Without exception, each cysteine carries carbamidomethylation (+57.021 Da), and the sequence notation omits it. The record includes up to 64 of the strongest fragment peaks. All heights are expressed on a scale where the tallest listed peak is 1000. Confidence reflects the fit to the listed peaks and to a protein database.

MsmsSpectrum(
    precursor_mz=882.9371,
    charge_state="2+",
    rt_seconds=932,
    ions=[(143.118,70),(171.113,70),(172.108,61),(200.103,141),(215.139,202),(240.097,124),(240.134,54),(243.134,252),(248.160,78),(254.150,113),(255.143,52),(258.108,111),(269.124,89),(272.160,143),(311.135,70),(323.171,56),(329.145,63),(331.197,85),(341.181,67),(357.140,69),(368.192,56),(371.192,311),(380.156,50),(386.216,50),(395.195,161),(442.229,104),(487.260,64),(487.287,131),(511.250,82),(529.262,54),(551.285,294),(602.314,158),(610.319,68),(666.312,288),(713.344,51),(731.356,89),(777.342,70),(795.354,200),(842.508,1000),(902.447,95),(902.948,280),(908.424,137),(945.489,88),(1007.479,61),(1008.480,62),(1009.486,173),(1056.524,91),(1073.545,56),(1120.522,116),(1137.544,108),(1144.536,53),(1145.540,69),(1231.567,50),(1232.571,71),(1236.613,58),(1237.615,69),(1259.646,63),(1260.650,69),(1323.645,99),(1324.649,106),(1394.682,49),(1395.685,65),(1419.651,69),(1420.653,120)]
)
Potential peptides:
1. LEQASVQTIEN(deam)GVM(ox)TK: firm, 99%
Modifications: deamidation on N11 and oxidation on M14 | Calculated mass: 1763.8611 Da | Share of listed intensity explained: 52% | Cleavages seen: 11 of 15 | Species: Acetivibrio thermocellus | Neutral mass: 1763.860 Da
Fragment annotation:
  215.139 a2
  243.134 b2
  248.160 y2
  311.135 EQA-H2O internal
  329.145 EQA internal
  331.197 y3-CH4SO
  371.192 b3
  395.195 y3
  442.229 b4
  487.287 y5-CH4SO
  511.250 b5-H2O
  529.262 b5
  551.285 y5
  602.314 y6-CH4SO
  610.319 b6-H2O
  666.312 y6
  731.356 y7-CH4SO
  777.342 y7-H2O
  795.354 y7
  945.489 y9-CH4SO
  1009.486 y9
  1073.545 y10-CH4SO
  1120.522 y10-NH3
  1137.544 y10
  1236.613 y11
  1237.615 y11 isotope
  1259.646 y12-CH4SO
  1260.650 y12-CH4SO isotope
  1323.645 y12
  1324.649 y12 isotope
  1394.682 y13
  1395.685 y13 isotope

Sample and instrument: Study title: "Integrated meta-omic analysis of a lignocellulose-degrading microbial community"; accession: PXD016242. Recorded for this sample: organism: SEM1b microbial consortium (Ruminiclostridium thermocellum, Coprothermobacter proteolyticus, Methanothermobacter thermautotrophicus and others); material: cells from culture; medium: spruce cellulose medium; time: 13 h. The sample was digested using trypsin. Mass spectrometer Q Exactive, fragmentation HCD.